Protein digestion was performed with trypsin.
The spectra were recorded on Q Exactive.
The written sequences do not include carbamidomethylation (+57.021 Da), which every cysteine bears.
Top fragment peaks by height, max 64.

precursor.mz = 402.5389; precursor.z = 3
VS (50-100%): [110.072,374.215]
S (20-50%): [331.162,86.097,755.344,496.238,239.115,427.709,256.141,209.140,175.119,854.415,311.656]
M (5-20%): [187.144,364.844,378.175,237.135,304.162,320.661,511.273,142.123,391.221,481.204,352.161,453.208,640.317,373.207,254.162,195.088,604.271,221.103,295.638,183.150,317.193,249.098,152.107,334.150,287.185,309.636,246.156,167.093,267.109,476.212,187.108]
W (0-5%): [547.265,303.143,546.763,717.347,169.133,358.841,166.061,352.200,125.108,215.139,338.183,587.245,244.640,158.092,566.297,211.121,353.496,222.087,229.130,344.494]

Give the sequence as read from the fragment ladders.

Precursor at m/z 402.5389 and 3+, hence neutral mass 1204.595 Da.

y series | from C-terminus | start H2O + H+ (19.018):
y1 175.119: +156.101 = R
y2 246.156: +71.037 = A
y3 317.193: +71.037 = A
y4 374.215: +57.022 = G
y5 511.273: +137.058 = H
y6 640.317: +129.044 = E
y7 755.344: +115.027 = D
y8 854.415: +99.071 = V
Subtracting the last y ion from MH+: 351.19 = a gap of unknown composition

b ions in order from the N-terminus, measured from a proton (1.007):
b2 215.139: +214.132 = a gap (could be L/I + T, in either order)
b3 352.200: +137.061 = H
b5 566.297: +214.097 = a gap (could be D + V, in either order)

Partial sequence: [214.132]HVDEHGAAR.

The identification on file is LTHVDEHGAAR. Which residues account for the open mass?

Gap 214.132 -> LT (214.132)
Its calculated mass is 1204.595 Da, and the precursor gives 1204.595.

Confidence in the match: 99%
Labelled peaks: y1 at 175.119, y2 at 246.156, y3 at 317.193, y4 at 374.215, y5 at 511.273, y5 2+ at 256.141, y6 at 640.317, y6 2+ at 320.661, y7 at 755.344, y7 2+ at 378.175, y8 at 854.415, y8 2+ at 427.709, y9 2+ at 496.238, y9 3+ at 331.162, y10 2+ at 546.763, y10 3+ at 364.844, b2 at 215.139, b3 at 352.200, b5 at 566.297, y1-NH3 at 158.092, y2-NH3 at 229.130, y6-H2O 2+ at 311.656, a2 at 187.144, HG-CO internal at 167.093, HG internal at 195.088, HV-CO internal at 209.140, TH-CO internal at 211.121, TH-H2O internal at 221.103, HV internal at 237.135, TH internal at 239.115, EH-H2O internal at 249.098, EH internal at 267.109, THV internal at 338.183, HVD internal at 352.161, THVD internal at 453.208, HVDE internal at 481.204, L/I immonium at 86.097, H immonium at 110.072, y10 2+ isotope at 547.265